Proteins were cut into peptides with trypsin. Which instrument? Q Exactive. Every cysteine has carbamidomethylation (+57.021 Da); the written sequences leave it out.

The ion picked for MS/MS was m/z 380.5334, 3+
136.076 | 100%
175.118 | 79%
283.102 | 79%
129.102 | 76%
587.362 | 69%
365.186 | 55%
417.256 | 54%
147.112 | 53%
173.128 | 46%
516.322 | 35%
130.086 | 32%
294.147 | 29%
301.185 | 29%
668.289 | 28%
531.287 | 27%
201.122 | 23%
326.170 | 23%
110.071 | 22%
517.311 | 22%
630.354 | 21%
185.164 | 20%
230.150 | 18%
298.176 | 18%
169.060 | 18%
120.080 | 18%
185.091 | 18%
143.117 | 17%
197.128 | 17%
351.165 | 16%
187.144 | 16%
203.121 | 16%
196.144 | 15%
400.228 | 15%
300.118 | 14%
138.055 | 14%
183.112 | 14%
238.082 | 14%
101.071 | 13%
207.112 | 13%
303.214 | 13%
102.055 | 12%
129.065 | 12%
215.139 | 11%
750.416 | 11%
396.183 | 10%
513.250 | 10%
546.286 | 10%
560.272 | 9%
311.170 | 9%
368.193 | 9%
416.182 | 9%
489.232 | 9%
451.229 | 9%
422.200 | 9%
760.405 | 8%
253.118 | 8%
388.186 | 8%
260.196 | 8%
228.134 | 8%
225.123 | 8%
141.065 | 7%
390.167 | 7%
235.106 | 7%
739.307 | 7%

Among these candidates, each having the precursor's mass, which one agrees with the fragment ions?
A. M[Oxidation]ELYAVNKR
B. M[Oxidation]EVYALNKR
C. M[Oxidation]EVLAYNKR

The answer is A. Compare the matched b and y ions: 7 for A, 3 for B and 5 for C.

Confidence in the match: 0.99
Explained peaks: y1 = 175.118 | y2 = 303.214 | y3 = 417.256 | y4 = 516.322 | y5 = 587.362 | y6 = 750.416 | b3 = 390.167 | y3-17 = 400.228 | b3-64 = 326.170 | b4-64 = 489.232 | b5-64 = 560.272 | imm. E = 102.055 | imm. Y = 136.076